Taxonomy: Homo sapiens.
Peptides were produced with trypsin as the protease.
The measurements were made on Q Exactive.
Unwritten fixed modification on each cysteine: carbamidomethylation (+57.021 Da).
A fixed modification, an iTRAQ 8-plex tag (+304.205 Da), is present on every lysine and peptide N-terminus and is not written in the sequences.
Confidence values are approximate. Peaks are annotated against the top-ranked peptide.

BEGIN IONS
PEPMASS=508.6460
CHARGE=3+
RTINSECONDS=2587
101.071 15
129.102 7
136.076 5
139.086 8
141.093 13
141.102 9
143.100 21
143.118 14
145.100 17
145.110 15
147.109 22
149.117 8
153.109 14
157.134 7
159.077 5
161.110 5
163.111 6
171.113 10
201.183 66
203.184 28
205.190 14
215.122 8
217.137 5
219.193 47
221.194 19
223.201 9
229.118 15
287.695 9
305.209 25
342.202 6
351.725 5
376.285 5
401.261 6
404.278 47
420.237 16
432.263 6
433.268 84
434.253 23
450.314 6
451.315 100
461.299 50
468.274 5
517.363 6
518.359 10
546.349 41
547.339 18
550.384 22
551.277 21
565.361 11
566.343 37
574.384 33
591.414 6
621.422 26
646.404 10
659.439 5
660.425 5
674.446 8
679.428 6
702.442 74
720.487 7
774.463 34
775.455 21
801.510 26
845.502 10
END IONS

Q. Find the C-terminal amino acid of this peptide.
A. It is lysine (K).

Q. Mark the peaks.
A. 451.315 y(1) +K, 566.343 y(2) +N[Deamidated], 679.428 y(3) +I, 433.268 b(1) +Q, 546.349 b(2) +I, 659.439 b(3) +I, 774.463 b(4) +D, 845.502 b(5) +A, 518.359 a(2), 342.202 internal IID, 101.071 imm. Q, 305.209 tag ion

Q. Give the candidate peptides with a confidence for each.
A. QIIDAIN[Deamidated]K [firm]

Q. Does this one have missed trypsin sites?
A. None present.

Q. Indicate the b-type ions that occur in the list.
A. b1, b2, b3, b4 and b5.